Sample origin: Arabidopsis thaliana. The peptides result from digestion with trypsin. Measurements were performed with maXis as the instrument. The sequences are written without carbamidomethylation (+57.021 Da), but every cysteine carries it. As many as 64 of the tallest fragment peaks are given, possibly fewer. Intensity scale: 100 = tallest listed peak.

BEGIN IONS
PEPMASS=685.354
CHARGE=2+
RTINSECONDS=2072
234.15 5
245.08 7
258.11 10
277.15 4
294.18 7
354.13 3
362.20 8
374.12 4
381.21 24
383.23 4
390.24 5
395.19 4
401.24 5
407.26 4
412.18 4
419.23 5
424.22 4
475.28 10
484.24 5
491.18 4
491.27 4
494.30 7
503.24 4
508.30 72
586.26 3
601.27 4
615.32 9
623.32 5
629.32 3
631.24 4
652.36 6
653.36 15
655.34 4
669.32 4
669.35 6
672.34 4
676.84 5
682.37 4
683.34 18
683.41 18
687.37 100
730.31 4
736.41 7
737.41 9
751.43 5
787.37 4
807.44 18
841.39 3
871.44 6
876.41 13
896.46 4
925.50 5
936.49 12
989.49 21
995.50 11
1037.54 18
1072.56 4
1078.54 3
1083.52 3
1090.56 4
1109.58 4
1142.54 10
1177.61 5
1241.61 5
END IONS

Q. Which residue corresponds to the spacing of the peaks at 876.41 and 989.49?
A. Spacing 113.08 -> leucine or isoleucine (L/I), residue mass 113.08.

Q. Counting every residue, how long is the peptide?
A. Length: 12 residues.

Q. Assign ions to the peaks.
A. {"234.15": "y2", "381.21": "y3", "494.30": "y4", "652.36": "y6", "751.43": "y7", "995.50": "y9", "1142.54": "y10", "1241.61": "y11", "876.41": "b8", "989.49": "b9", "1078.54": "y10-CH4SO", "1177.61": "y11-CH4SO", "601.27": "b5-H2O", "787.37": "b7-H2O", "925.50": "b9-CH4SO", "1072.56": "b10-CH4SO", "653.36": "precursor-CH4SO++", "676.84": "precursor-NH3++"}

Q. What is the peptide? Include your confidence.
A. {"KVM(ox)EDVSAIFSK": 0.99}

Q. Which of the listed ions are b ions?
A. b8 and b9.